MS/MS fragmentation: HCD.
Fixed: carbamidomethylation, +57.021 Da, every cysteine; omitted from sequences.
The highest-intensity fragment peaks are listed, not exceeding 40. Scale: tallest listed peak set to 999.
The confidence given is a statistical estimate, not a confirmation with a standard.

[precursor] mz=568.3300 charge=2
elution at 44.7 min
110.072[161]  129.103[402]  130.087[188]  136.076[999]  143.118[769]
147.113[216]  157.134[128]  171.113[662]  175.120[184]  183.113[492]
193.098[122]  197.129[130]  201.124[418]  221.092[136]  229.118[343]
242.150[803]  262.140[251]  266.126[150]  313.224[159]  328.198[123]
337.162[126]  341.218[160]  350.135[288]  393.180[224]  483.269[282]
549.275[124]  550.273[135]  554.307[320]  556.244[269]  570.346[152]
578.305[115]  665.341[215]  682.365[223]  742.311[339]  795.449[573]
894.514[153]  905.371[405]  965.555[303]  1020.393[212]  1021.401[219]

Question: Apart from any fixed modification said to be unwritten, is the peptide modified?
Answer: None.

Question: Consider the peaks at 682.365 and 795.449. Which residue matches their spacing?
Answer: It works out to 113.084, which fits leucine or isoleucine (L/I) (residue mass 113.084).

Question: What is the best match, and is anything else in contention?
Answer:
1. AVAVLQAHQAK | 90%

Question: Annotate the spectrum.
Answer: b3 at 242.150, a2 at 143.118, b2 at 171.113, y7 at 795.449, y2-NH3 at 201.124, y1-H2O at 129.103, y5 at 554.307, y9 at 965.555, y4 at 483.269, y6 at 682.365, y1 at 147.113, y6-NH3 at 665.341, y1-NH3 at 130.087, Imm-H at 110.072, b4 at 341.218, a4 at 313.224, y8 at 894.514, internal HQ at 266.126, internal QAH at 337.162, y3-H2O at 328.198

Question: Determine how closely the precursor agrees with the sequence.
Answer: m/z calculated: 568.3327. Resulting error: -4.8 ppm.

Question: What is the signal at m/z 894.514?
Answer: At m/z 894.514 the ion is y8, which denotes the last 8 residues (VLQAHQAK), charge 1+.

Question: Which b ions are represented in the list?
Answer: b2, b3 and b4.

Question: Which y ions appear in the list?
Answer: y1, y4, y5, y6, y7, y8 and y9.